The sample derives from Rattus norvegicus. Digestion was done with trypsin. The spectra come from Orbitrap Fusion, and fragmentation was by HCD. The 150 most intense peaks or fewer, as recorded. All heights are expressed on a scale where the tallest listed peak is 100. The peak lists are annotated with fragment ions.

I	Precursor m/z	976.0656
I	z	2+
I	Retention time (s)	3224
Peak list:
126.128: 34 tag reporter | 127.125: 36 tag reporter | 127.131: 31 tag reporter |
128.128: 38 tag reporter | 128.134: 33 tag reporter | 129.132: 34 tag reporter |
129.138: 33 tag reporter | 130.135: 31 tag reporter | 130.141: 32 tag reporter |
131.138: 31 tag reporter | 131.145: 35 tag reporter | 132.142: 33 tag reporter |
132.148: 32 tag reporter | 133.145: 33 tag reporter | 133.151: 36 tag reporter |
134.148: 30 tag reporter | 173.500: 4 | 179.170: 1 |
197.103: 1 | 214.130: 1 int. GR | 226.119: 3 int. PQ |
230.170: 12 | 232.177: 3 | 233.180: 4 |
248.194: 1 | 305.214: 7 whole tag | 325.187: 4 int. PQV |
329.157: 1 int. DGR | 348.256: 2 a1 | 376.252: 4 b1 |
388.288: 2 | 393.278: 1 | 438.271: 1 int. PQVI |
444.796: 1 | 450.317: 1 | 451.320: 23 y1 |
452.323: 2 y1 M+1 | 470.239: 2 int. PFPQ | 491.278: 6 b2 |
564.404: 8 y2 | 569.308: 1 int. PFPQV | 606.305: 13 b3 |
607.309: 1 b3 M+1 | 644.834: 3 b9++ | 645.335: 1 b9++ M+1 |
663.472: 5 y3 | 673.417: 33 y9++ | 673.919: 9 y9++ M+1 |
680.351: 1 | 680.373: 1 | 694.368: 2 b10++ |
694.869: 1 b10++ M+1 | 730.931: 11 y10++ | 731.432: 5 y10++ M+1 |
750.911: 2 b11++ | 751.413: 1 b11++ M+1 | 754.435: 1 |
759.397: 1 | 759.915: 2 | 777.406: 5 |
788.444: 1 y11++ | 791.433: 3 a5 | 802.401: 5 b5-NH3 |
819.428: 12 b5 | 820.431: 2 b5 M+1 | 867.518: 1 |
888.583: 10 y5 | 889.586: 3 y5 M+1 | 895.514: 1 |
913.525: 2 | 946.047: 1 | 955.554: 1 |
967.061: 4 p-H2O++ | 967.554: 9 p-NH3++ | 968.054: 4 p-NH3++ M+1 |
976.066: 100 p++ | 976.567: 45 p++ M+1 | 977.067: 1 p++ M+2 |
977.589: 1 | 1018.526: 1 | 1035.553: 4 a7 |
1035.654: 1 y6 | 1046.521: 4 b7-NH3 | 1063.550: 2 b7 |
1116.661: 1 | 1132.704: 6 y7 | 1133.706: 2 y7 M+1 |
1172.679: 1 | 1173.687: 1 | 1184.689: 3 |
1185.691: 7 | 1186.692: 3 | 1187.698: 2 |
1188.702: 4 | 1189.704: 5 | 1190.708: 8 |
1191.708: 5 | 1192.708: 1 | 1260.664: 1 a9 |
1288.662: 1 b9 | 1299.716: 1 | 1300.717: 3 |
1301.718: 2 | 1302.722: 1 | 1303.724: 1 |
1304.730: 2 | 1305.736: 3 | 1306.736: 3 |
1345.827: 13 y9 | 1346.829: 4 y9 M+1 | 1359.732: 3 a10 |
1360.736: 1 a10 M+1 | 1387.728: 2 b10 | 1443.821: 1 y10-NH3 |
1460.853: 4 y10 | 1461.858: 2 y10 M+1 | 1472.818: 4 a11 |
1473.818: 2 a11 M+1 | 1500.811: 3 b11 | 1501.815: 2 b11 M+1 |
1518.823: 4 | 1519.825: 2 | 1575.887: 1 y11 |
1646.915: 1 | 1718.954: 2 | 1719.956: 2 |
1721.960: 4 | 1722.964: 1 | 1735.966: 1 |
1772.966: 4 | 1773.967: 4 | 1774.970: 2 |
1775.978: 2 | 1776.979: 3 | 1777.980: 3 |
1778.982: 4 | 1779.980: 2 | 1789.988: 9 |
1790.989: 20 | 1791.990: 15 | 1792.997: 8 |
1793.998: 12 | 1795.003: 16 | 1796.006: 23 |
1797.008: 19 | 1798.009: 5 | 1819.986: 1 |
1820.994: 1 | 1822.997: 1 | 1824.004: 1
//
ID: [TMTpro]-ADDGRPFPQVIK[TMTpro] - high
Elemental formula: C76[13C]14H145N19[15N]4O24
Calculated monoisotopic mass: 1950.1184 Da
Error: -0.9 ppm
Share of listed intensity explained: 77%
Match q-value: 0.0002
Precursor neutral mass: 1950.117 Da
Order not fixed by the main ion series: G4-R5, P8-Q9